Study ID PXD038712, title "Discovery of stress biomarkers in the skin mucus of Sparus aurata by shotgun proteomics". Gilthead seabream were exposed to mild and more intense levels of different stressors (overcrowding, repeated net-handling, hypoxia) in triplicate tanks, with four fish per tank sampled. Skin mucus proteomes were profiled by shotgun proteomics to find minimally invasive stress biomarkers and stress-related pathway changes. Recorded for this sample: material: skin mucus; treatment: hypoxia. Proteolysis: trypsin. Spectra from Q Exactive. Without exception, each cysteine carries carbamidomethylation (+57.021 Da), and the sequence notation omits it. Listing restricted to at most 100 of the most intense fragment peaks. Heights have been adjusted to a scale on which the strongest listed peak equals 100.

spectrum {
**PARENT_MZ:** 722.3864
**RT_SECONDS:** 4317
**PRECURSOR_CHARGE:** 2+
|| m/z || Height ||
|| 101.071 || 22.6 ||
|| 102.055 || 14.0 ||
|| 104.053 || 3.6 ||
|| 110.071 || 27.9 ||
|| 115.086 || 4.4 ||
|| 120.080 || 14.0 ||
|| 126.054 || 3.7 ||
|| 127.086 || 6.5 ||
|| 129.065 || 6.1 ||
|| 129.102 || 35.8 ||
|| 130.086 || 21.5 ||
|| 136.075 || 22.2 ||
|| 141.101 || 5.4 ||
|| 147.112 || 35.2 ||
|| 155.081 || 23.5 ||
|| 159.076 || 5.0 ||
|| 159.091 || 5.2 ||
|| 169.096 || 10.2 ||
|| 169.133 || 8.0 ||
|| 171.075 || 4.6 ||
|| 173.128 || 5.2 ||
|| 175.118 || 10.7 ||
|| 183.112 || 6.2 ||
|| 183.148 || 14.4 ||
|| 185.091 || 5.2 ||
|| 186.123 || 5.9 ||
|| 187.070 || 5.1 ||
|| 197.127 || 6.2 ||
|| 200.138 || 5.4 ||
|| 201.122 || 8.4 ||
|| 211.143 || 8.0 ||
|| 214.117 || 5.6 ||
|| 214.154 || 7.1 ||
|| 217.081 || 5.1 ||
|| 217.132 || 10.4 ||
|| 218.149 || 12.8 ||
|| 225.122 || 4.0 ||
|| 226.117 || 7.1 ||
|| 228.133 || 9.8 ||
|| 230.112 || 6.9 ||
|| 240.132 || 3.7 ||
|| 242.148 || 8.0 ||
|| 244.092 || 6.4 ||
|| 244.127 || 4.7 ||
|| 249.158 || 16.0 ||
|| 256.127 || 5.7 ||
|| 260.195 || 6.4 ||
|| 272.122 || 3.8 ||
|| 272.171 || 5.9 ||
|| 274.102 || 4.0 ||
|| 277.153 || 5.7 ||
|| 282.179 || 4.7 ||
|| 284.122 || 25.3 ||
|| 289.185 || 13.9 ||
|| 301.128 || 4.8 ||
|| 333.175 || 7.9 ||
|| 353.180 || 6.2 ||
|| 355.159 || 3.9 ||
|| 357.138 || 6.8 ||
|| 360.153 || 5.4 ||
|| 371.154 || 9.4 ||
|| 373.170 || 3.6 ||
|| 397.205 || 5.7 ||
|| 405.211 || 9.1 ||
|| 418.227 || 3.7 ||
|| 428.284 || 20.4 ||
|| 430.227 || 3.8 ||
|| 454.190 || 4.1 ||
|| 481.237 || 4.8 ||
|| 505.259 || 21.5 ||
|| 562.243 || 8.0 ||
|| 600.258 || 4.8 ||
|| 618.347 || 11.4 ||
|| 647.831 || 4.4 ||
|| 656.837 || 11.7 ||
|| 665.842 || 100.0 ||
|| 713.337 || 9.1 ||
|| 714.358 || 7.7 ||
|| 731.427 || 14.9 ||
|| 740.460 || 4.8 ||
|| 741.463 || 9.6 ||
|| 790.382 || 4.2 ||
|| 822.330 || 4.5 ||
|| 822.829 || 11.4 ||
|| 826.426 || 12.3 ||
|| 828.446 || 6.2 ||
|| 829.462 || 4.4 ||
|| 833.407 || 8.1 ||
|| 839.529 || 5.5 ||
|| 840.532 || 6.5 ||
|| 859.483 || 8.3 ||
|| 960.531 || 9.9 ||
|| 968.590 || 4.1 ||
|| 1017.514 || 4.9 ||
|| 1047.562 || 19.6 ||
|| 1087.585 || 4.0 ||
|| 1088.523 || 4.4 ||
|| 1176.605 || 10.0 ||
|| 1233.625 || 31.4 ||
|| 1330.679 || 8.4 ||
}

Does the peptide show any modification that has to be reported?
Nope.

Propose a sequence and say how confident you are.
IPGESTQLLSEAAK
Confidence: 99%

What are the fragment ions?
- immonium Q, 101.071
- immonium E, 102.055
- y1-H2O, 129.102
- y1-NH3, 130.086
- y1, 147.112
- a2, 183.148
- y2-H2O, 200.138
- y2-NH3, 201.122
- b2, 211.143
- y2, 218.149
- internal GES, 274.102
- internal PGE, 284.122
- y3, 289.185
- internal PGES, 371.154
- b4, 397.205
- y4, 418.227
- internal STQL, 430.227
- y5, 505.259
- internal PGESTQ, 600.258
- y6, 618.347
- y13-H2O^2, 656.837
- y13^2, 665.842
- b7, 713.337
- y7, 731.427
- b8, 826.426
- y8, 859.483
- y9, 960.531
- y10, 1047.562
- y11, 1176.605
- y12, 1233.625
- y13, 1330.679
Another precursor seems to contribute: GDVTTQVALQPALK (2+), giving y2 260.195, b3 272.122, b4 373.170, y4 428.284, y7 740.460, y8 839.529